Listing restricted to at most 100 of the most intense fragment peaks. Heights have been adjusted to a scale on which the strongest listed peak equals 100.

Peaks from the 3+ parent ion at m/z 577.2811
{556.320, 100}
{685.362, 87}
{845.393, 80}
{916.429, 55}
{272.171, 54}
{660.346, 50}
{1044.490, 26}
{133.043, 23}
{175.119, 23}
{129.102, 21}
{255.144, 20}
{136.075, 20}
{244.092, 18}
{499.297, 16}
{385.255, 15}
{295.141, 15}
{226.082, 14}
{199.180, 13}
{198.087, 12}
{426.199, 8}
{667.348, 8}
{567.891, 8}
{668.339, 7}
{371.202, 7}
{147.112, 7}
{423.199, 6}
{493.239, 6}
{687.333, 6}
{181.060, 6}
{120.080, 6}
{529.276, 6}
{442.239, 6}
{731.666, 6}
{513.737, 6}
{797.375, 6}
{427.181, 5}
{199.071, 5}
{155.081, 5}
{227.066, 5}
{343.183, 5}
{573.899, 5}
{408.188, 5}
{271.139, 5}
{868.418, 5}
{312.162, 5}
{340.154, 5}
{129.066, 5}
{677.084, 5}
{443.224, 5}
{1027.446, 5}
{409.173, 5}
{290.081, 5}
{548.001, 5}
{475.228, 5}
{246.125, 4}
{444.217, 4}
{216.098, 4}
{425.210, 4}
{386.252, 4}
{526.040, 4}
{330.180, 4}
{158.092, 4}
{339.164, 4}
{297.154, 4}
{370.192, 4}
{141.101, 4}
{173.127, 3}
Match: QDLSK[+114.0429]QAC[+57.0215]EGNLPR (prob. 0.99)
PTMs: a diglycine remnant of ubiquitin on K5 and carbamidomethylation on C8 | Intensity explained: 71% | From protein: Anaphase-promoting complex subunit 1 (Anapc1, P53995) | Residues: 981-994 | Taxon: Mus musculus | Precursor neutral mass: 1728.821 Da
Labelled peaks:
| m/z | ion |
|---|---|
| 175.119 | y1 |
| 272.171 | y2 |
| 385.255 | y3 |
| 499.297 | y4 |
| 556.320 | y5 |
| 685.362 | y6 |
| 343.183 | y6++ |
| 845.393 | y7 |
| 423.199 | y7++ |
| 916.429 | y8 |
| 1044.490 | y9 |
| 687.333 | y11++ |
| 244.092 | b2 |
| 443.224 | b7++ |
| 158.092 | y1-NH3 |
| 255.144 | y2-NH3 |
| 667.348 | y6-H2O |
| 513.737 | y9-H2O++ |
| 226.082 | b2-H2O |
| 227.066 | b2-NH3 |
| 339.164 | b3-H2O |
| 340.154 | b3-NH3 |
| 426.199 | b4-H2O |
| 427.181 | b4-NH3 |
| 668.339 | b5-H2O |
| 797.375 | b6-NH3 |
| 868.418 | b7-NH3 |
| 216.098 | a2 |
| 290.081 | internal C[+57.0215]E |
| 330.180 | internal SK[+114.0429] |
| 371.202 | internal K[+114.0429]Q |
| 442.239 | internal K[+114.0429]QA |
| 529.276 | internal SK[+114.0429]QA |
| 133.043 | imm(C(cam)) |

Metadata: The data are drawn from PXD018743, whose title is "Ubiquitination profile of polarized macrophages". Sample species: Mus musculus. Recorded for this sample: material: macrophages; treatment: lipopolysaccharide; extract: K-ε-GG ubiquitin remnant peptide enrichment. The proteins underwent trypsin digestion. Fragmentation: HCD; instrument: Q Exactive.